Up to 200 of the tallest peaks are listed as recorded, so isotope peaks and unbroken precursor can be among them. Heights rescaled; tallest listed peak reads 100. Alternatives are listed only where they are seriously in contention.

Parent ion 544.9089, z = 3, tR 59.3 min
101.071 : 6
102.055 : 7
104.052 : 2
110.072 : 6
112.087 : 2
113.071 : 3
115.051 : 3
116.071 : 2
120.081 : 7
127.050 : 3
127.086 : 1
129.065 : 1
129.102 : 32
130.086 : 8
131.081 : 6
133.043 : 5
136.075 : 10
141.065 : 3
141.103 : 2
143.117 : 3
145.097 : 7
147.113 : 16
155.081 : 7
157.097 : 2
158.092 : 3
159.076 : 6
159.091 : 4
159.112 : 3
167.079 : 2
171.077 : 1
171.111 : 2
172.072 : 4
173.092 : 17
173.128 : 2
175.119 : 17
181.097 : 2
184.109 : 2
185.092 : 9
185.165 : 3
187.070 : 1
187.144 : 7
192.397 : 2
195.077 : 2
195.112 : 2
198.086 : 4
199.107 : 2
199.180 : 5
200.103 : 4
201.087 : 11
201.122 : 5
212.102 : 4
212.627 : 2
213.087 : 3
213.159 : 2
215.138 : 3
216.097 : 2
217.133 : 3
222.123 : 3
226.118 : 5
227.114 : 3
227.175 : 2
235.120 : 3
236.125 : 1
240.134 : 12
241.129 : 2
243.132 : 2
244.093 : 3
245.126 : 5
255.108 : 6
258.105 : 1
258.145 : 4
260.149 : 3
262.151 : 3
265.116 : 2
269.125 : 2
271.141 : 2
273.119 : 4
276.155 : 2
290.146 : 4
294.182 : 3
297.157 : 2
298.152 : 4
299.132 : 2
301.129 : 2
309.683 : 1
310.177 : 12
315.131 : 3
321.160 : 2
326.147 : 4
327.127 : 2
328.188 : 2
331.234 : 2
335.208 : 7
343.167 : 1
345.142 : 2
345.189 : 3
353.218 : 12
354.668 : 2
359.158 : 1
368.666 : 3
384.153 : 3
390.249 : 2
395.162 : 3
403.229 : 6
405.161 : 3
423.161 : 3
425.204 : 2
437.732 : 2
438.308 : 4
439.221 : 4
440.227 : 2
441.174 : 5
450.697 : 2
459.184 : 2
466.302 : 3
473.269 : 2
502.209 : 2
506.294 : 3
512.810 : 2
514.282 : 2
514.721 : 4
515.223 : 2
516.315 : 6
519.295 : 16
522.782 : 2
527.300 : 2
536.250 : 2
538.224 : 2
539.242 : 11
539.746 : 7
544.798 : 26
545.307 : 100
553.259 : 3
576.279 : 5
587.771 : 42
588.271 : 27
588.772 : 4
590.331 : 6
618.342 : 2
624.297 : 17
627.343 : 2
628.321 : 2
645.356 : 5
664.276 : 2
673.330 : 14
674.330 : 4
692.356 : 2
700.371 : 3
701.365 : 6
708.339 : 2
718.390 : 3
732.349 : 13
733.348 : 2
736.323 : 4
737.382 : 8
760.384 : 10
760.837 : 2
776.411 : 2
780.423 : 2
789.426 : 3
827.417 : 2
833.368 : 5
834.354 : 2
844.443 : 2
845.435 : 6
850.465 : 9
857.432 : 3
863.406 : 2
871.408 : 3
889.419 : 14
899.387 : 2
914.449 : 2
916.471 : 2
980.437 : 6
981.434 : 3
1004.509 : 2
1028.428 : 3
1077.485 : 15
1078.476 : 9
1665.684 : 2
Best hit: GGGTADPPFC[Carbamidomethyl]PHYEK, probability 99%
Theoretical neutral mass: 1631.7038 Da
Mass error: +0.6 ppm
Intensity explained: 31%
Bond coverage: 12 of 14
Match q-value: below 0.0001
Order taken from the database: A5-D6
Assignments: 102.055 (imm. E) | 110.072 (imm. H) | 115.051 (b2) | 120.081 (imm. F) | 129.102 (y1-H2O) | 130.086 (y1-NH3) | 133.043 (imm. C(cam)) | 136.075 (imm. Y) | 147.113 (y1) | 172.072 (b3) | 198.086 (internal GGT-H2O) | 216.097 (internal GGT) | 245.126 (a4) | 255.108 (b4-H2O) | 258.145 (y2-H2O) | 273.119 (b4) | 276.155 (y2) | 326.147 (b5-H2O) | 345.142 (internal GTAD) | 405.161 (internal PFC[Carbamidomethyl]) | 439.221 (y3) | 440.227 (y3 M+1) | 441.174 (b6-H2O) | 459.184 (b6) | 502.209 (internal PPFC[Carbamidomethyl]) | 538.224 (b7-H2O) | 539.242 (y8²⁺) | 539.746 (y8²⁺ M+1) | 576.279 (y4) | 587.771 (y9²⁺) | 588.271 (y9²⁺ M+1) | 588.772 (y9²⁺ M+2) | 673.330 (y5) | 674.330 (y5 M+1) | 736.323 (internal PPFC[Carbamidomethyl]PH) | 833.368 (y6) | 980.437 (y7) | 981.434 (y7 M+1) | 1077.485 (y8)

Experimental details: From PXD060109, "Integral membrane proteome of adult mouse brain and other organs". The sample under study is from Mus musculus. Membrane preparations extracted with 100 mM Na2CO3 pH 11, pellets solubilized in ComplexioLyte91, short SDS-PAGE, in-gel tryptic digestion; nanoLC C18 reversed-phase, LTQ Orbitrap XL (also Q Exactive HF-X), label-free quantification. The sample: genotype: wild type; material: forebrain; extract: integral membrane fraction (carbonate-extracted); time: adult. The peptides result from digestion with trypsin.